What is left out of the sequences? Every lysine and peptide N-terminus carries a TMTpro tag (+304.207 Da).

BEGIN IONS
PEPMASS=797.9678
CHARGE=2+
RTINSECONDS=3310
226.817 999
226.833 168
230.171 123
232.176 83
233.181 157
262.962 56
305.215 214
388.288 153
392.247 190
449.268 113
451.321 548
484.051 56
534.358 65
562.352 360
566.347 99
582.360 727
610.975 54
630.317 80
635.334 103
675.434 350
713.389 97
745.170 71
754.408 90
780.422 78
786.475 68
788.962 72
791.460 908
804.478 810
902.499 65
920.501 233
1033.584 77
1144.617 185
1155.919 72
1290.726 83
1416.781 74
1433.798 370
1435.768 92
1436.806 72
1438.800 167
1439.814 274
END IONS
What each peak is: 305.215 tag ion | 392.247 b1 | 449.268 b2 | 451.321 y1 | 534.358 a3 | 562.352 b3 | 566.347 y2 | 675.434 b4 | 786.475 b5-H2O | 788.962 prec-H2O^2 | 791.460 y4 | 804.478 b5 | 920.501 y5 | 1033.584 y6 | 1144.617 b8
Proposed peptide: SGLIEPQDK, probability 99%
Formula: C58[13C]14H121N13[15N]4O22; Calculated mass: 1593.9223 Da; Mass error: -0.8 ppm; Intensity explained: 50%; Protein: Tail-specific protease (prc, Q6MP94); Residues: 264-272; Neutral mass: 1593.921 Da

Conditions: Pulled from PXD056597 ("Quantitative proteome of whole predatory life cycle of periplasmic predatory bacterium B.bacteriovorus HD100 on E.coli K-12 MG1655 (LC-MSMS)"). Sample species: Bdellovibrio bacteriovorus HD100. Sample details: strain: HD100 and K-12 MG1655; material: cell pellet; genotype: wild type; medium: Ca/HEPES buffer. Protein digestion was performed with trypsin. MS instrument: Orbitrap Fusion Lumos.